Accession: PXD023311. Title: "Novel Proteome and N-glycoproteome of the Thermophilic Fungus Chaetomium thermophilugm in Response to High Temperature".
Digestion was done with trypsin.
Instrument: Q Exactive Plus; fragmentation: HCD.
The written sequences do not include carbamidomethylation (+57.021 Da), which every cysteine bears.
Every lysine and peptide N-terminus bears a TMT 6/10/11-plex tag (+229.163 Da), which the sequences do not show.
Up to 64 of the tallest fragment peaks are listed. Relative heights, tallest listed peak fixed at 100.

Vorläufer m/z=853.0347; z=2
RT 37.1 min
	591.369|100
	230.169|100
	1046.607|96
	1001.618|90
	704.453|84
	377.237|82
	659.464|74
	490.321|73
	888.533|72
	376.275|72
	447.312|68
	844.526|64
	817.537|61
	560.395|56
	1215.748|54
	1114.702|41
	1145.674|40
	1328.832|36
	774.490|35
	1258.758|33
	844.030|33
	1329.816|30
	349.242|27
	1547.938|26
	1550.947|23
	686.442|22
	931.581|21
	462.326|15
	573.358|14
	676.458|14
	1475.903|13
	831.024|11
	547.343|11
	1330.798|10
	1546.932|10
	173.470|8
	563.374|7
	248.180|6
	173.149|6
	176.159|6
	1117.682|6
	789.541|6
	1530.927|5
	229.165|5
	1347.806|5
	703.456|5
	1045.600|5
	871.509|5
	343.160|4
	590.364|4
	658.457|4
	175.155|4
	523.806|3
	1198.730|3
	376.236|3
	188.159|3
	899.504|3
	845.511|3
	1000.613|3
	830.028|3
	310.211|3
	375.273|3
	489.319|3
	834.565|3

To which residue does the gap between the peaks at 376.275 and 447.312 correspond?
The distance between the peaks is 71.037, which fits the residue mass of alanine (A), 71.037.

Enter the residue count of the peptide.
11 amino acid residues.

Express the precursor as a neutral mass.
First m/z − 1.00728, then × 2: 1704.055 Da.

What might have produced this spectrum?
FLTILNDVLAK
How sure: secure

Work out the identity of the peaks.
230.169 intact tag; 343.160 int LND; 349.242 a1+; 376.275 y1+; 377.237 b1+; 447.312 y2+; 462.326 a2+; 490.321 b2+; 560.395 y3+; 563.374 a3+; 573.358 b3-H2O+; 591.369 b3+; 659.464 y4+; 676.458 a4+; 686.442 b4-H2O+; 704.453 b4+; 774.490 y5+; 789.541 a5+; 817.537 b5+; 844.030 precursor-H2O++; 844.526 precursor-NH3++; 871.509 y6-NH3+; 888.533 y6+; 931.581 b6+; 1001.618 y7+; 1046.607 b7+; 1114.702 y8+; 1117.682 a8+; 1145.674 b8+; 1198.730 y9-NH3+; 1215.748 y9+; 1258.758 b9+; 1328.832 y10+